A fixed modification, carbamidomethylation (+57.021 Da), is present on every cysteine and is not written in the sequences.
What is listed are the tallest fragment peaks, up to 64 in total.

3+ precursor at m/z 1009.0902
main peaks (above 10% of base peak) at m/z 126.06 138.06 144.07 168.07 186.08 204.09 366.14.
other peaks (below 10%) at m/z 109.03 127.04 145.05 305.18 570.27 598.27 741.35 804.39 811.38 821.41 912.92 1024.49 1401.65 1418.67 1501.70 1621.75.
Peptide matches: unidentified
Neutral mass: 3024.249 Da

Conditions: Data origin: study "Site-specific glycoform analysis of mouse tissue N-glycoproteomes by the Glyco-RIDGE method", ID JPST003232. Sampled organism(s): Mus musculus. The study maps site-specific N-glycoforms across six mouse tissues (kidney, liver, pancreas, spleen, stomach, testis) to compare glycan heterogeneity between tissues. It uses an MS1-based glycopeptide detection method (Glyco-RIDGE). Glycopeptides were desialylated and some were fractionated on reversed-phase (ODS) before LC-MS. Conditions of this sample: material: spleen. Digested with trypsin. Mass spectrometer used: LTQ Orbitrap Velos.